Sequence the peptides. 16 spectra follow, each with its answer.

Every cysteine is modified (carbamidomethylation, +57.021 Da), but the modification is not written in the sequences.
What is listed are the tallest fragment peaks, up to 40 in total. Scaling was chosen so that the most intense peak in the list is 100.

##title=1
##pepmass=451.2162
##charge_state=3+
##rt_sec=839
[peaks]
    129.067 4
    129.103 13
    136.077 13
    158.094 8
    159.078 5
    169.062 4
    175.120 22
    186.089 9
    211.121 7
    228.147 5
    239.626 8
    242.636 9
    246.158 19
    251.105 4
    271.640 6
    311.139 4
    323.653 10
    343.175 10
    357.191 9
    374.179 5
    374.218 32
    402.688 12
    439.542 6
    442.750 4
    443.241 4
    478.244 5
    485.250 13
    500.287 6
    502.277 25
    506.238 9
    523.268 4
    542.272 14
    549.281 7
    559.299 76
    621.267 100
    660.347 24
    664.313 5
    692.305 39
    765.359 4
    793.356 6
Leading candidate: ARDYDATGQQAR
Estimated probability: 0.99
Calculated monoisotopic mass: 1350.6276 Da
Explained intensity: 82%
Order not fixed by the main ion series: A1-R2
Matched peaks: 136.077 immonium Y, 158.094 y1-NH3, 159.078 internal TG, 175.120 y1, 186.089 internal GQ, 211.121 b2-NH3, 228.147 b2, 246.158 y2, 271.640 y5-NH3++, 311.139 b5++, 343.175 b3, 357.191 y3-NH3, 374.218 y3, 478.244 a4, 485.250 y4-NH3, 502.277 y4, 506.238 b4, 542.272 y5-NH3, 559.299 y5, 621.267 b5, 660.347 y6, 664.313 a6, 692.305 b6, 765.359 a7, 793.356 b7

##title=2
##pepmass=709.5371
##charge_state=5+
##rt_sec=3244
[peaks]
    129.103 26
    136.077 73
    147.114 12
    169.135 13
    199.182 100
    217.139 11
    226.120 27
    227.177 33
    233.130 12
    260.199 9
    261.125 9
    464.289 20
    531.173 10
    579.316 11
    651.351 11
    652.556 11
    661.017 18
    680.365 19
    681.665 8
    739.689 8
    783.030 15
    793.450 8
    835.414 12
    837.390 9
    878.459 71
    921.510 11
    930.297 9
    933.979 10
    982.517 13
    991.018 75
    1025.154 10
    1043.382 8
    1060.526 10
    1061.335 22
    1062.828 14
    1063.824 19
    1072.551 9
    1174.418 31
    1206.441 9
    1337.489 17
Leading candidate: LIMDDDATHCDIYPQPTRHDLDQLTDGFLK
Estimated probability: 0.90
Calculated monoisotopic mass: 3542.6446 Da
Explained intensity: 69%
Order not fixed by the main ion series: D4-I12, P14-Q15, P16-D22, G27-F28
Matched peaks: 129.103 y1-H2O, 136.077 immonium Y, 147.114 y1, 199.182 a2, 226.120 internal PQ, 227.177 b2, 233.130 internal YP-CO, 260.199 y2, 261.125 internal YP, 464.289 y4, 579.316 y5, 661.017 y17+++, 680.365 y6, 793.450 y7, 878.459 y15++, 921.510 y8, 933.979 y16-NH3++, 991.018 y17++, 1062.828 y27+++, 1072.551 y18++

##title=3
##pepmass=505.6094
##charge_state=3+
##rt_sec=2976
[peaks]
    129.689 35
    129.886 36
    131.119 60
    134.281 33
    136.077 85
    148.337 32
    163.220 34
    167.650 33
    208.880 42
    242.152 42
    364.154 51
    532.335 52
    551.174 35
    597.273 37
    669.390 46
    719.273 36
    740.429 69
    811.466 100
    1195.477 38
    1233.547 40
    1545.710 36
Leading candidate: LQAEYVAAHILMR
Estimated probability: 0.90
Calculated monoisotopic mass: 1513.8075 Da
Explained intensity: 46%
Order not fixed by the main ion series: L1-Q2, A3-V6, I10-R13
Matched peaks: 136.077 immonium Y, 242.152 b2, 364.154 internal AEY, 532.335 y4, 669.390 y5, 740.429 y6, 811.466 y7

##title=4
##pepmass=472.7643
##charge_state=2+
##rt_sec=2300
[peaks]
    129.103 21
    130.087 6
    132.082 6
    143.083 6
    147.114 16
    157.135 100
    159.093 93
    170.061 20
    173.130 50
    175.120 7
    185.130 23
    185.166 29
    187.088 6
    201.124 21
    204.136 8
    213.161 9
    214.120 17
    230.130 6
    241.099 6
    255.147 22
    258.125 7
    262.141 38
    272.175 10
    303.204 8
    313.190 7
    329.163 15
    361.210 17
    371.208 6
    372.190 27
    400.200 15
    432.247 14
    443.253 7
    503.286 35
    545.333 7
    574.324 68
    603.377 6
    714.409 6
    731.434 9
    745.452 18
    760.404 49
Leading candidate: ALWAAAVDK
Estimated probability: 0.99
Calculated monoisotopic mass: 943.5127 Da
Explained intensity: 70%
Order not fixed by the main ion series: A1-L2
Matched peaks: 129.103 y1-H2O, 130.087 y1-NH3, 143.083 internal AA, 147.114 y1, 157.135 a2, 159.093 immonium W, 185.130 b2, 214.120 internal AAA, 230.130 internal WA-CO, 258.125 internal WA, 262.141 y2, 313.190 internal AAAV, 329.163 internal WAA, 361.210 y3, 371.208 b3, 372.190 y7-NH3++, 400.200 internal WAAA, 432.247 y4, 503.286 y5, 574.324 y6, 760.404 y7

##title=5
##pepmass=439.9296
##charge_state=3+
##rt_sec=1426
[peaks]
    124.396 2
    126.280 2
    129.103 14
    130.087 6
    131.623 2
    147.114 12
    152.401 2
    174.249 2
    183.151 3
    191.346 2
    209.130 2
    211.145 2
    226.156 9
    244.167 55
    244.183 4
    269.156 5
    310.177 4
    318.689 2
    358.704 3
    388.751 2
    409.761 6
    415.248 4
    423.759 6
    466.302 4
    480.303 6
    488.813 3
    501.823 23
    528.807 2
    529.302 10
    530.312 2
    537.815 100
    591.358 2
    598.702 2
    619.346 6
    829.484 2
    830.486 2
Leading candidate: RSHRVPIIDPK
Estimated probability: 0.99
Calculated monoisotopic mass: 1316.7677 Da
Explained intensity: 81%
Order not fixed by the main ion series: R1-R4, P6-I7
Matched peaks: 129.103 y1-H2O, 130.087 y1-NH3, 147.114 y1, 183.151 internal PI-CO, 211.145 internal PI, 226.156 y2-H2O, 244.167 y2, 269.156 b4++, 310.177 b5-NH3++, 318.689 b5++, 358.704 b6-NH3++, 415.248 b7-NH3++, 423.759 b7++, 480.303 b8++, 528.807 b9-H2O++, 529.302 b9-NH3++, 537.815 b9++, 619.346 b5-NH3, 829.484 b7-NH3, 830.486 b7-NH3 isotope

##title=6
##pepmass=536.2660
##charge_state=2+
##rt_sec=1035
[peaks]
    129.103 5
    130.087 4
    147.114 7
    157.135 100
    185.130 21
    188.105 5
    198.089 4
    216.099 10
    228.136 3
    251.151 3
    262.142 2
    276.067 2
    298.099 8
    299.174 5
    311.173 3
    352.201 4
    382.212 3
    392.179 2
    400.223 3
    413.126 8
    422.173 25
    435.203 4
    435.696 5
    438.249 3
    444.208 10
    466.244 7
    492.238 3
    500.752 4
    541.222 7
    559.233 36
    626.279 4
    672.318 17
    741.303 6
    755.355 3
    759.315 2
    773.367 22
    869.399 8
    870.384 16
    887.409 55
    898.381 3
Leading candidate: AINTLHCDK
Estimated probability: 0.99
Calculated monoisotopic mass: 1070.5179 Da
Explained intensity: 95%
Order not fixed by the main ion series: none
Matched peaks: 129.103 y1-H2O, 130.087 y1-NH3, 147.114 y1, 157.135 a2, 185.130 b2, 188.105 internal NT-CO, 198.089 internal NT-H2O, 216.099 internal NT, 228.136 internal IN, 251.151 internal LH, 262.142 y2, 276.067 internal CD, 298.099 internal HC, 299.174 b3, 352.201 internal TLH, 382.212 b4-H2O, 400.223 b4, 413.126 internal HCD, 422.173 y3, 435.203 y7-H2O++, 435.696 y7-NH3++, 444.208 y7++, 466.244 internal NTLH, 492.238 y8-NH3++, 500.752 y8++, 541.222 y4-H2O, 559.233 y4, 672.318 y5, 755.355 y6-H2O, 773.367 y6, 869.399 y7-H2O, 870.384 y7-NH3, 887.409 y7

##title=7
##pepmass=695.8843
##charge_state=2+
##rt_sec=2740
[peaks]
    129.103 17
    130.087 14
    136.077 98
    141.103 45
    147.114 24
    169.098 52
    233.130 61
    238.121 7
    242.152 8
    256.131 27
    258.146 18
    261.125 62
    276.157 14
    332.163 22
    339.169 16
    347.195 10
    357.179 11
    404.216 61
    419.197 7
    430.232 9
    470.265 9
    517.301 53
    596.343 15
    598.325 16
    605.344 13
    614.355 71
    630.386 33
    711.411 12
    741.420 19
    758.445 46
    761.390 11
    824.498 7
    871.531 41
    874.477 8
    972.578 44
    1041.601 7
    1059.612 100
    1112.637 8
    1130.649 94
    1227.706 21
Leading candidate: YPASTLQILGAEK
Estimated probability: 0.99
Calculated monoisotopic mass: 1389.7504 Da
Explained intensity: 96%
Order not fixed by the main ion series: none
Matched peaks: 129.103 y1-H2O, 130.087 y1-NH3, 136.077 immonium Y, 141.103 internal PA-CO, 147.114 y1, 169.098 internal PA, 233.130 a2, 238.121 internal PAS-H2O, 242.152 internal LQ, 256.131 internal PAS, 258.146 y2-H2O, 261.125 b2, 276.157 y2, 332.163 b3, 347.195 y3, 357.179 internal PAST, 404.216 y4, 419.197 b4, 430.232 internal STLQ, 470.265 internal PASTL, 517.301 y5, 598.325 internal PASTLQ, 605.344 y12-H2O++, 614.355 y12++, 630.386 y6, 741.420 y7-NH3, 758.445 y7, 761.390 b7, 871.531 y8, 874.477 b8, 972.578 y9, 1041.601 y10-H2O, 1059.612 y10, 1112.637 y11-H2O, 1130.649 y11, 1227.706 y12

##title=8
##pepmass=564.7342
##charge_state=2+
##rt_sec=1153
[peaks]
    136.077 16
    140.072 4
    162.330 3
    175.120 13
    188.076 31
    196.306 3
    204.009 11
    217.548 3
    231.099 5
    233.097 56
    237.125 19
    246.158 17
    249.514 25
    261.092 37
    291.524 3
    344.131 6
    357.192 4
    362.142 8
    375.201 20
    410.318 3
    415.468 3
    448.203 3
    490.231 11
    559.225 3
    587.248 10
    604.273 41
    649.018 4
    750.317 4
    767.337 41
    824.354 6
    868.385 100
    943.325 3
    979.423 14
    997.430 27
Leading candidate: METYNDEAR
Estimated probability: 0.99
Calculated monoisotopic mass: 1127.4553 Da
Explained intensity: 77%
Order not fixed by the main ion series: none
Matched peaks: 136.077 immonium Y, 175.120 y1, 231.099 internal ET, 233.097 a2, 246.158 y2, 261.092 b2, 344.131 b3-H2O, 357.192 y3-H2O, 362.142 b3, 375.201 y3, 490.231 y4, 587.248 y5-NH3, 604.273 y5, 750.317 y6-NH3, 767.337 y6, 868.385 y7, 979.423 y8-H2O, 997.430 y8

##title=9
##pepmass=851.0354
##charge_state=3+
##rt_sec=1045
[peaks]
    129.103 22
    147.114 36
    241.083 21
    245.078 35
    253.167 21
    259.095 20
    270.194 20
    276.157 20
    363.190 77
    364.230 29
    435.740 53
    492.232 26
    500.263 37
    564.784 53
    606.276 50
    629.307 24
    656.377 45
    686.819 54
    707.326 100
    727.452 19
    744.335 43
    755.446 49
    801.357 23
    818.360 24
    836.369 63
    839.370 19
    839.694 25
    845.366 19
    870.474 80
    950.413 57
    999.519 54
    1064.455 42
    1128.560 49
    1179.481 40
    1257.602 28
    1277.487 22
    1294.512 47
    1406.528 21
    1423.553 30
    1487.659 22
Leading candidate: IRKEEVDEEEDDNNETNESEK
Estimated probability: 0.99
Calculated monoisotopic mass: 2550.0841 Da
Explained intensity: 95%
Order not fixed by the main ion series: I1-R2, K3-E5
Matched peaks: 129.103 y1-H2O, 147.114 y1, 241.083 internal EE-H2O, 245.078 internal DE, 253.167 b2-NH3, 259.095 internal EE, 270.194 b2, 276.157 y2, 363.190 y3, 435.740 b7++, 492.232 y4, 500.263 b8++, 564.784 b9++, 606.276 y5, 629.307 b10++, 656.377 b5, 686.819 b11++, 707.326 y6, 727.452 a6, 744.335 b12++, 755.446 b6, 801.357 b13++, 818.360 y7-H2O, 836.369 y7, 845.366 parent-NH3+++, 870.474 b7, 950.413 y8, 999.519 b8, 1064.455 y9, 1128.560 b9, 1179.481 y10, 1257.602 b10, 1277.487 y11-NH3, 1294.512 y11, 1406.528 y12-NH3, 1423.553 y12, 1487.659 b12

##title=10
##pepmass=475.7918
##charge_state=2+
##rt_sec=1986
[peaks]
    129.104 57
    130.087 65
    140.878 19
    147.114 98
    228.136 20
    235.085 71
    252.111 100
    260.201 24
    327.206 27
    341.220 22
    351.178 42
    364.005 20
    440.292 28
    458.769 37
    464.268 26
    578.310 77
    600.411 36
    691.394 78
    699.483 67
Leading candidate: NHVLNLIK
Estimated probability: 0.99
Calculated monoisotopic mass: 949.5709 Da
Explained intensity: 92%
Order not fixed by the main ion series: N1-H2
Matched peaks: 129.104 y1-H2O, 130.087 y1-NH3, 147.114 y1, 228.136 internal LN, 235.085 b2-NH3, 252.111 b2, 260.201 y2, 327.206 internal VLN, 341.220 internal LNL, 351.178 b3, 440.292 internal VLNL, 464.268 b4, 578.310 b5, 600.411 y5, 691.394 b6, 699.483 y6

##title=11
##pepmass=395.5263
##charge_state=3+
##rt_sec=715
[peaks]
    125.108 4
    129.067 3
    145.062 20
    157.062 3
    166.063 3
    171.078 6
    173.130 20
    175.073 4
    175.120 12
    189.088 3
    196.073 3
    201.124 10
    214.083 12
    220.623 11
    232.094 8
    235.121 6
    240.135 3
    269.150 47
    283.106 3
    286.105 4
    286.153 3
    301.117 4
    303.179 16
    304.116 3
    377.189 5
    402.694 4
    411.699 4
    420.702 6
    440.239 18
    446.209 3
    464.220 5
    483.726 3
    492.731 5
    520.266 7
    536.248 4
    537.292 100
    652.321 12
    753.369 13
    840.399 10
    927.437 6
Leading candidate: LSGSSTDPHQR
Estimated probability: 0.99
Calculated monoisotopic mass: 1183.5582 Da
Explained intensity: 94%
Order not fixed by the main ion series: none
Matched peaks: 145.062 internal SG, 157.062 internal SS-H2O, 171.078 internal ST-H2O, 173.130 a2, 175.073 internal SS, 175.120 y1, 189.088 internal ST, 201.124 b2, 214.083 internal SGS-H2O, 220.623 y3++, 232.094 internal SGS, 235.121 internal PH, 240.135 b3-H2O, 269.150 y4++, 286.105 internal STD-H2O, 286.153 y2-NH3, 303.179 y2, 304.116 internal STD, 377.189 y6++, 411.699 y7-H2O++, 420.702 y7++, 440.239 y3, 464.220 y8++, 483.726 y9-H2O++, 492.731 y9++, 520.266 y4-NH3, 536.248 y10++, 537.292 y4, 652.321 y5, 753.369 y6, 840.399 y7, 927.437 y8

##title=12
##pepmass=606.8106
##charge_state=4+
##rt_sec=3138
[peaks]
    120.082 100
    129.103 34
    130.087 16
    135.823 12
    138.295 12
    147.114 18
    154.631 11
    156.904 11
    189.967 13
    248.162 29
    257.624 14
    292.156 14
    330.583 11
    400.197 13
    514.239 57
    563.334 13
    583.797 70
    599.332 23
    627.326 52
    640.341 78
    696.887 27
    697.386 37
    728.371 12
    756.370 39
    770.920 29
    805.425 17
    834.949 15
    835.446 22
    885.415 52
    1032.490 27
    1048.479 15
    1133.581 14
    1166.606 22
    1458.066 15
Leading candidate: NRENLEEFLLSCDRVTSLTK
Estimated probability: 0.99
Calculated monoisotopic mass: 2423.2115 Da
Explained intensity: 80%
Order not fixed by the main ion series: N1-E3, S11-L18
Matched peaks: 120.082 immonium F, 129.103 y1-H2O, 130.087 y1-NH3, 147.114 y1, 248.162 y2, 257.624 b4++, 400.197 b3, 514.239 b4, 583.797 y10++, 599.332 a5, 627.326 b5, 640.341 y11++, 696.887 y12++, 697.386 y12++ isotope, 728.371 a6, 756.370 b6, 834.949 y14++, 835.446 y14++ isotope, 885.415 b7, 1032.490 b8, 1166.606 y10

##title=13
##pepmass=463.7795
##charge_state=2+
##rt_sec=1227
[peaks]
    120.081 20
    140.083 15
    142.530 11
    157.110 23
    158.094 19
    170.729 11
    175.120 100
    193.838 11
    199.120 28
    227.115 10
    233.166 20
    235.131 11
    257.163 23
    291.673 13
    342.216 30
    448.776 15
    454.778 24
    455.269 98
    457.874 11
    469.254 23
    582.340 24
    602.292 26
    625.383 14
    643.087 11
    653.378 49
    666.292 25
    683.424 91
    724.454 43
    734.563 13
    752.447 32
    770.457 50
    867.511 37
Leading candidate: RSPQLAVR
Estimated probability: 0.99
Calculated monoisotopic mass: 925.5457 Da
Explained intensity: 73%
Order not fixed by the main ion series: P3-Q4
Matched peaks: 157.110 y1-H2O, 158.094 y1-NH3, 175.120 y1, 227.115 b2-NH3, 235.131 b4++, 257.163 y2-NH3, 291.673 b5++, 342.216 y6++, 454.778 parent-H2O++, 455.269 parent-NH3++, 469.254 b4, 582.340 b5, 625.383 a6, 653.378 b6, 683.424 y6, 724.454 a7, 752.447 b7, 770.457 y7

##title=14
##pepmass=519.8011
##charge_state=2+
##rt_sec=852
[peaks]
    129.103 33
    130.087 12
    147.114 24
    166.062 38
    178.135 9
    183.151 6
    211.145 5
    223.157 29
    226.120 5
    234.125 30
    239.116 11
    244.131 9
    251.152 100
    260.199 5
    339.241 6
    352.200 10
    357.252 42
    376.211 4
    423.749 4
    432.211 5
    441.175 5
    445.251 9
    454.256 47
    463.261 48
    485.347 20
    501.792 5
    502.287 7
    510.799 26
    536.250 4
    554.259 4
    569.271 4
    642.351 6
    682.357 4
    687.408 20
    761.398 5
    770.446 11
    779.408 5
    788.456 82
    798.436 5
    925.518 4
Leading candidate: LHTSDKPLK
Estimated probability: 0.99
Calculated monoisotopic mass: 1037.5869 Da
Explained intensity: 82%
Order not fixed by the main ion series: S4-D5
Matched peaks: 129.103 y1-H2O, 130.087 y1-NH3, 147.114 y1, 183.151 internal PL-CO, 211.145 internal PL, 223.157 a2, 239.116 internal HT, 244.131 internal DK, 251.152 b2, 260.199 y2, 339.241 y3-H2O, 352.200 b3, 357.252 y3, 432.211 internal TSDK, 441.175 internal HTSD, 454.256 y8-H2O++, 463.261 y8++, 485.347 y4, 510.799 parent-H2O++, 536.250 b5-H2O, 554.259 b5, 682.357 b6, 687.408 y6, 761.398 b7-H2O, 770.446 y7-H2O, 779.408 b7, 788.456 y7, 925.518 y8

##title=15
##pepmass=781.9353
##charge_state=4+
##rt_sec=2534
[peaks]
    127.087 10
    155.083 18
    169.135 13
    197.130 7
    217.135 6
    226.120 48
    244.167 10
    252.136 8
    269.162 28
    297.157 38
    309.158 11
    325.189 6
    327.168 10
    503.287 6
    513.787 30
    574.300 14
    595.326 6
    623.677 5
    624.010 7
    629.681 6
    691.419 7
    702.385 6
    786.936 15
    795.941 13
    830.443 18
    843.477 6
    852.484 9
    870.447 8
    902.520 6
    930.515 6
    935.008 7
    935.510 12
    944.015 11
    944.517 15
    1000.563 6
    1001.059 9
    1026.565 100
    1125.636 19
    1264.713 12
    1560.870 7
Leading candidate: GPAAPFSGGKPPTKPAVPQTIVPVQQAASTPK
Estimated probability: 0.90
Calculated monoisotopic mass: 3123.7081 Da
Explained intensity: 83%
Order not fixed by the main ion series: G1-P2, P5-K10, P11-V17, P18-T20, P23-V24, Q26-A27, A28-T30, P31-K32
Matched peaks: 127.087 a2, 155.083 b2, 169.135 internal VP-CO, 197.130 internal VP, 226.120 b3, 244.167 y2, 269.162 a4, 297.157 b4, 309.158 internal PQT-H2O, 325.189 internal VPQ, 327.168 internal PQT, 503.287 y5, 513.787 y10++, 574.300 b13-H2O++, 595.326 internal PVQQAA, 629.681 b20+++, 702.385 y7, 830.443 y8, 870.447 b10, 935.008 b20-H2O++, 935.510 b20-NH3++, 944.015 b20++, 944.517 b20++ isotope, 1000.563 b21++, 1001.059 b21++ isotope, 1026.565 y10, 1125.636 y11, 1560.870 b17

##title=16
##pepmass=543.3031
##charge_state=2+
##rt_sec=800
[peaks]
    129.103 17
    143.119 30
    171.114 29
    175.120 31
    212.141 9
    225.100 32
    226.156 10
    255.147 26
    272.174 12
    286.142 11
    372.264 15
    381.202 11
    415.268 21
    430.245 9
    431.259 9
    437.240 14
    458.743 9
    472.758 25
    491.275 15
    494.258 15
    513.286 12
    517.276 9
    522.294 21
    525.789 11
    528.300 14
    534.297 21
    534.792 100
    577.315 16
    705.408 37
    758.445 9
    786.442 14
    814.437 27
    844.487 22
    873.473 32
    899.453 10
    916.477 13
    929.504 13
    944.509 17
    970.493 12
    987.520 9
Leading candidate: SHRKFSAPR
Estimated probability: 0.99
Calculated monoisotopic mass: 1084.5890 Da
Explained intensity: 50%
Order not fixed by the main ion series: S1-H2, S6-A7
Matched peaks: 175.120 y1, 225.100 b2, 255.147 y2-NH3, 272.174 y2, 381.202 b3, 430.245 y4, 431.259 y7++, 491.275 y8-NH3++, 534.297 parent-H2O++, 534.792 parent-NH3++, 577.315 y5, 705.408 y6, 786.442 a7, 814.437 b7, 844.487 y7-NH3

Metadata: Origin (species): Trichoplusia ni. The protease here was trypsin. Instrument: Orbitrap Exploris 480; fragmentation: HCD.